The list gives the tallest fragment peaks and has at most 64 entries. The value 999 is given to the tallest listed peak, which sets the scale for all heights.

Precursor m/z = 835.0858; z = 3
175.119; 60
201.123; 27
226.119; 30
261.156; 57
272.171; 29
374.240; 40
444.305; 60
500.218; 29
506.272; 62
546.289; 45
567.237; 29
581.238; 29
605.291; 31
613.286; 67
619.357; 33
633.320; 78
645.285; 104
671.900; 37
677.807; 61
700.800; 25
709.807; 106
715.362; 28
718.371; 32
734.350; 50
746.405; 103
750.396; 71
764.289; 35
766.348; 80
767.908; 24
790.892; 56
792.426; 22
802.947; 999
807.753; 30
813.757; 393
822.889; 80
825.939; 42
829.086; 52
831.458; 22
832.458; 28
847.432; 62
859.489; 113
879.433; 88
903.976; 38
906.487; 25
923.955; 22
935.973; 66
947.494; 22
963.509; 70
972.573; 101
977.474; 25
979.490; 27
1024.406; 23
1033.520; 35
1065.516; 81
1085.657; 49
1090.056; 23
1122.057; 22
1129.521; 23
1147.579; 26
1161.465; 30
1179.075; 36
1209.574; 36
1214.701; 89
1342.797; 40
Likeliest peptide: M(ox)ESERDM(ox)LHKEILLISGDLNK, 0.99
Chemical formula: C105H179N29O37S2; Explained intensity: 47%; Bonds covered: 13 of 20; Observed mass: 2502.236 Da; Stretches of unproven order: M1-D6, M7-L8, G17-D18
Peak labels:
175.119; 60 ?
201.123; 27 ?
226.119; 30 ?
261.156; 57 y2
272.171; 29 ?
374.240; 40 y3
444.305; 60 ?
500.218; 29 ?
506.272; 62 ?
546.289; 45 y5
567.237; 29 ?
581.238; 29 b9++
605.291; 31 ?
613.286; 67 ?
619.357; 33 ?
633.320; 78 y6
645.285; 104 b10++
671.900; 37 y12++
677.807; 61 ?
700.800; 25 b11-H2O++
709.807; 106 b11++
715.362; 28 ?
718.371; 32 ?
734.350; 50 ?
746.405; 103 y7
750.396; 71 ?
764.289; 35 b6
766.348; 80 b12++
767.908; 24 ?
790.892; 56 ?
792.426; 22 ?
802.947; 999 ?
807.753; 30 ?
813.757; 393 p-CH4SO+++
822.889; 80 b13++
825.939; 42 ?
829.086; 52 p-H2O+++
831.458; 22 ?
832.458; 28 ?
847.432; 62 ?
859.489; 113 y8
879.433; 88 b14++
903.976; 38 ?
906.487; 25 ?
923.955; 22 ?
935.973; 66 b15++
947.494; 22 ?
963.509; 70 ?
972.573; 101 y9
977.474; 25 ?
979.490; 27 b16++
1024.406; 23 b8
1033.520; 35 ?
1065.516; 81 b18++
1085.657; 49 y10
1090.056; 23 ?
1122.057; 22 b19++
1129.521; 23 ?
1147.579; 26 ?
1161.465; 30 b9
1179.075; 36 b20++
1209.574; 36 ?
1214.701; 89 y11
1342.797; 40 y12

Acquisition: This sample is of Drosophila melanogaster origin. Proteolysis: trypsin. Instrument: Q Exactive Plus, HCD.